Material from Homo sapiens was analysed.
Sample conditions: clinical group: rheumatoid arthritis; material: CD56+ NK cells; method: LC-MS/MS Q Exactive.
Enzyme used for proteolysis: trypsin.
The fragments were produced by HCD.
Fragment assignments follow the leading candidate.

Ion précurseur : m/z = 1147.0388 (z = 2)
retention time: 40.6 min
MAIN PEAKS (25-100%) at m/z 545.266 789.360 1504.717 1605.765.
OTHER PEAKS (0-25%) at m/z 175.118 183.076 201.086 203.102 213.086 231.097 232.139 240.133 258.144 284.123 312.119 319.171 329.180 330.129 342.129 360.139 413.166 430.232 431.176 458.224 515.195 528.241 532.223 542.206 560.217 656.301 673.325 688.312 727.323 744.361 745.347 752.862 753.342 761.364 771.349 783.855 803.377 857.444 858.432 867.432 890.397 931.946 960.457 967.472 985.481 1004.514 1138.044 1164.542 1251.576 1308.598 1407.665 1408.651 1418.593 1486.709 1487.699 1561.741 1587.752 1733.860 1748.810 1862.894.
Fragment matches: 175.118 -> y1 +R, 232.139 -> y2 +G, 319.171 -> y3 +S, 545.266 -> y5 +PE, 673.325 -> y6 +Q, 744.361 -> y7 +A, 857.444 -> y8 +L, 1004.514 -> y9 +F, 1164.542 -> y10 +C[+57.0215], 1251.576 -> y11 +S, 1308.598 -> y12 +G, 1407.665 -> y13 +V, 1504.717 -> y14 +P, 752.862 -> y14(2+), 1605.765 -> y15 +T, 1733.860 -> y16 +K, 867.432 -> y16(2+), 1862.894 -> y17 +E, 931.946 -> y17(2+), 967.472 -> y18(2+) +A, 231.097 -> b2 +TE, 360.139 -> b3 +E, 431.176 -> b4 +A, 560.217 -> b5 +E, 688.312 -> b6 +K, 789.360 -> b7 +T, 985.481 -> b9 +PV, 1748.810 -> b16, 528.241 -> y5-NH3, 656.301 -> y6-NH3, 1486.709 -> y14-H2O, 1487.699 -> y14-NH3, 1587.752 -> y15-H2O, 858.432 -> y16-H2O(2+), 213.086 -> b2-H2O, 342.129 -> b3-H2O, 413.166 -> b4-H2O, 542.206 -> b5-H2O, 771.349 -> b7-H2O, 203.102 -> a2, 532.223 -> a5, 761.364 -> a7, 183.076 -> internal EA-H2O, 201.086 -> internal EA, 240.133 -> internal EK-H2O, 258.144 -> internal EK, 312.119 -> internal EEA-H2O, 329.180 -> internal AEK, 330.129 -> internal EEA, 458.224 -> internal EAEK
Possible identities:
* TEEAEKTPVGSC[+57.0215]FLAQPESGR [confident]
Modified residues: carbamidomethylation on C12; Formula: C96H153N27O36S; Monoisotopic mass: 2292.0692 Da; Precursor error: -2.7 ppm; Explained intensity: 90%; Bonds covered: 18 of 20; Taxon: Homo sapiens; Neutral mass: 2292.063 Da; Residues the ladder does not order: T1-E2, P17-E18